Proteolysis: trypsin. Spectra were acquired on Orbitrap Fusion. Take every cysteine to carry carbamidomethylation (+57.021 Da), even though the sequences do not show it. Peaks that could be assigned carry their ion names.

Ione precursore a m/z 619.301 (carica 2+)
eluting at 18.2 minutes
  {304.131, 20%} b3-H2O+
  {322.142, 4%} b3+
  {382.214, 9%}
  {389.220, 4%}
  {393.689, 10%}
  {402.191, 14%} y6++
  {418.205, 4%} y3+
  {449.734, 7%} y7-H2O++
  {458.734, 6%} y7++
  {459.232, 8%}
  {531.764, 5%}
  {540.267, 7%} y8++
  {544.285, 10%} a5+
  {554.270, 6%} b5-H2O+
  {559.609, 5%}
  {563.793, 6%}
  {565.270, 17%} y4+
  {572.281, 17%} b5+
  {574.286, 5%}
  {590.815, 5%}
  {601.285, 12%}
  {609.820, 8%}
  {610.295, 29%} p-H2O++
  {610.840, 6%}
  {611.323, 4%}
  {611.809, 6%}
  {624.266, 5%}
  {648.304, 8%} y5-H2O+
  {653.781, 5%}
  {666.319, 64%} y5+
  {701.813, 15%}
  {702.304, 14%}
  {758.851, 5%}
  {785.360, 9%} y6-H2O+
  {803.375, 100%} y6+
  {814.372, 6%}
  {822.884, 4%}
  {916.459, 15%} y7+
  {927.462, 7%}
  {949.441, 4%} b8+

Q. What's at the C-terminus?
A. R, that is, arginine.

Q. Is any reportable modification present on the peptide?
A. No, none.

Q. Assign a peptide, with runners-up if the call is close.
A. GTYIHTFENR
Confidence: very high, 99%